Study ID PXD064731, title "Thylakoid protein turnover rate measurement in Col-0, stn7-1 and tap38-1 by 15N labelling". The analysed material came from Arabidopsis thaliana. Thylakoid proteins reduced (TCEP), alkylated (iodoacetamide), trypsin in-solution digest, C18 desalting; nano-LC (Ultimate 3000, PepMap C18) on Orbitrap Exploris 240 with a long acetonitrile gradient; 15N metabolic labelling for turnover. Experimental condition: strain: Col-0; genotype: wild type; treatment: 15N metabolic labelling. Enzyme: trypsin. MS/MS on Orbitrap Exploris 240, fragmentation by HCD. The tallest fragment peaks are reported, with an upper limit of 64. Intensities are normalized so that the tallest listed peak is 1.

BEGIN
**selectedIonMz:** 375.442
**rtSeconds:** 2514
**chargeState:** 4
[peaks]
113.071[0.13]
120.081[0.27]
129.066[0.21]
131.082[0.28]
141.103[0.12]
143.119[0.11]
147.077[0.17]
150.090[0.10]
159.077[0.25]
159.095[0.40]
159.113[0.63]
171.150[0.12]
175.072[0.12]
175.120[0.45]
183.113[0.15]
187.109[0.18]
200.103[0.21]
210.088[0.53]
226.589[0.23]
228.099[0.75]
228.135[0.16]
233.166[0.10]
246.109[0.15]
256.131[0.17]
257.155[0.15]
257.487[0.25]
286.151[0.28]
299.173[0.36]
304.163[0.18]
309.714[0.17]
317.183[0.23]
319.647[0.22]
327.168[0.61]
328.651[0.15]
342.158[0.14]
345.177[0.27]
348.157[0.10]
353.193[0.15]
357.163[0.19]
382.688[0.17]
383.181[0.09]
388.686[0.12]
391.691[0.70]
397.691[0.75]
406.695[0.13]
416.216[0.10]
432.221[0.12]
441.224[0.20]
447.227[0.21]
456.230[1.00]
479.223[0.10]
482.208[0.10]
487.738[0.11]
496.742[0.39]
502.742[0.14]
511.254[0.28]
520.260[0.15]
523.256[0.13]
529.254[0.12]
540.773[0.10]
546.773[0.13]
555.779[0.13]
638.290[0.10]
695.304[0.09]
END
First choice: no confident match